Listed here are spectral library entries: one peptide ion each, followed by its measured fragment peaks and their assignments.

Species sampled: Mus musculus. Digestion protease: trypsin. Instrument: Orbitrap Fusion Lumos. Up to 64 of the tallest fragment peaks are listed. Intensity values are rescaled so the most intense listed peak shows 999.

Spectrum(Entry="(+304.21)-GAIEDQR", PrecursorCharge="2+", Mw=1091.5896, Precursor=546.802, mz_values=np.array([110.071, 112.087, 115.086, 116.070, 154.061, 157.108, 158.092, 175.118, 225.134, 226.118, 227.065, 227.102, 230.170, 232.176, 244.092, 244.128, 252.097, 267.156, 268.140, 269.124, 284.123, 285.166, 286.150, 303.177, 305.214, 362.237, 370.238, 384.151, 388.287, 401.177, 404.282, 405.277, 418.203, 419.256, 427.296, 433.272, 442.223, 451.319, 473.301, 515.271, 517.277, 518.277, 518.361, 530.220, 633.301, 647.403, 660.331, 672.396, 673.399, 675.399, 689.428, 788.388, 790.425, 845.410, 863.432, 873.496, 915.437, 917.444, 918.446, 920.452, 932.462, 933.463, 935.470, 937.476]), intensity_values=np.array([31, 27, 17, 46, 20, 23, 41, 171, 15, 19, 16, 25, 79, 15, 28, 13, 29, 23, 56, 48, 21, 58, 140, 999, 57, 58, 30, 16, 24, 21, 16, 30, 46, 13, 19, 138, 51, 86, 18, 15, 14, 28, 28, 13, 20, 16, 22, 21, 28, 53, 13, 14, 139, 18, 19, 13, 17, 14, 59, 69, 58, 117, 219, 310]), label=["", "imm(R-17)", "", "", "", "y1-18", "y1-17", "y1", "", "", "", "", "", "", "internal-DQ", "", "", "", "", "", "", "y2-18", "y2-17", "y2", "tag ion", "b1", "", "", "", "y3-17", "", "a2", "y3", "", "", "b2", "", "", "", "", "", "", "a3", "y4-17", "", "a4", "y5", "", "", "b4", "", "", "b5", "", "", "", "", "", "", "", "", "", "", ""])
Reliability: 95%

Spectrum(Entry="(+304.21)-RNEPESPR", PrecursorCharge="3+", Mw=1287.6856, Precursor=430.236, mz_values=np.array([110.071, 112.087, 115.086, 116.070, 136.075, 140.082, 149.045, 157.108, 158.092, 166.061, 167.055, 173.128, 175.119, 212.139, 230.170, 244.140, 251.148, 255.145, 272.171, 305.214, 323.224, 342.017, 344.872, 352.703, 359.028, 360.028, 364.882, 388.287, 397.756, 444.288, 451.319, 452.235, 460.246, 460.298, 488.245, 495.269, 558.330, 565.329, 585.298, 604.371, 609.388, 676.405, 773.369, 815.435, 828.382, 835.505, 862.497, 895.491, 917.478, 920.487, 930.495, 937.511, 947.582, 1017.527, 1050.611, 1075.602, 1093.621, 1110.642, 1116.550, 1132.569, 1133.662, 1160.653, 1288.696, 1288.780]), intensity_values=np.array([432, 149, 149, 62, 102, 100, 93, 72, 139, 59, 82, 65, 506, 84, 106, 56, 77, 410, 181, 188, 101, 84, 61, 92, 172, 619, 222, 71, 98, 71, 145, 70, 61, 122, 65, 59, 96, 115, 528, 60, 72, 142, 82, 89, 165, 80, 126, 86, 102, 233, 104, 127, 124, 68, 184, 399, 166, 62, 126, 538, 999, 99, 161, 158]), label=["", "imm(R-17)", "", "", "", "", "", "y1-18", "y1-17", "", "", "", "y1", "", "", "", "", "y2-17", "y2", "tag ion", "", "", "", "b3^2", "", "", "", "", "", "", "", "", "", "", "y4", "", "b2-17", "", "y5", "", "", "a3", "", "", "y7", "", "", "", "", "", "b5", "", "", "b6", "", "", "", "", "", "", "", "", "p", ""])
Reliability: 99%